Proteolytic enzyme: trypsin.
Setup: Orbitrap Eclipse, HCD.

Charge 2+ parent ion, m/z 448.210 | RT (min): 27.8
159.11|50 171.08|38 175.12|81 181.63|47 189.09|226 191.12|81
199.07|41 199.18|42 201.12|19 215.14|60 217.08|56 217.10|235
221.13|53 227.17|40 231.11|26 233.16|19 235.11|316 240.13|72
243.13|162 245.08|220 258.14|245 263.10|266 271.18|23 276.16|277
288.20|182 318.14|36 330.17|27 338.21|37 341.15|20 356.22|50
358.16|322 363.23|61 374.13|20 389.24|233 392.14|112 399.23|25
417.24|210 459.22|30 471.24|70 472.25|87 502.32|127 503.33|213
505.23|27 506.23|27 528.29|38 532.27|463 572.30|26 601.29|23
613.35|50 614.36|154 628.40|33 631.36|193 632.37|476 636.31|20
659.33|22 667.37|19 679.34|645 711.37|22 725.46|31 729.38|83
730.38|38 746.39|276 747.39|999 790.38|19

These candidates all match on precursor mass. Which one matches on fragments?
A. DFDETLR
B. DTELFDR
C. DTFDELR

Best fit: C
Matched ions (b and y): 3 for A, 3 for B and 6 for C.

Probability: 99%
Fragment annotation:
679.34  y5
532.27  y4
358.16  internal-DEL
189.09  a2
417.24  y3
288.20  y2
392.14  internal-FDE
175.12  y1
217.08  b2
199.07  b2-H2O
399.23  y3-H2O
271.18  y2-NH3